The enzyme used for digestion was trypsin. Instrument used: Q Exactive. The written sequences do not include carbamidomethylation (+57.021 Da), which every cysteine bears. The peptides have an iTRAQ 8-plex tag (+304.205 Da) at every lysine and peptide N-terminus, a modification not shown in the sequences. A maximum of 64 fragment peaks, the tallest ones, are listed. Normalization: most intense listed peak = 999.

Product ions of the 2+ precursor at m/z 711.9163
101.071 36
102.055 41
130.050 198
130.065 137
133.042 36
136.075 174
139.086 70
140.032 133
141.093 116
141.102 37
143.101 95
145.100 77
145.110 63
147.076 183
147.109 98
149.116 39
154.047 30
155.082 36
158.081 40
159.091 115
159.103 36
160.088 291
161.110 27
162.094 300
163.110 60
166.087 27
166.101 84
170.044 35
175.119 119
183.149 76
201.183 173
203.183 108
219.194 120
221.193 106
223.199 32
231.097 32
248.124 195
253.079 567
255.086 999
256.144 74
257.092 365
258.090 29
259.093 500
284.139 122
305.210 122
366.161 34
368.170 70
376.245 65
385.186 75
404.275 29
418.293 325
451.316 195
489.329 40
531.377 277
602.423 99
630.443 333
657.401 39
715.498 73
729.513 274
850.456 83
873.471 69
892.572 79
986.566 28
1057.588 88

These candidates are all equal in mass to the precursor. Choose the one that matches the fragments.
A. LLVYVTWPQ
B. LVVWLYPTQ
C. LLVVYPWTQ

Which one? C, LLVVYPWTQ. Compare the matched b and y ions: 5 for A, 3 for B and 7 for C.

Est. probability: 0.99
Peak assignments: 101.071 immonium Q; 130.050 y1-NH3; 136.075 immonium Y; 147.076 y1; 159.091 immonium W; 231.097 y2-NH3; 248.124 y2; 305.210 tag ion; 385.186 int PWT; 418.293 b1; 531.377 b2; 630.443 b3; 729.513 b4; 892.572 b5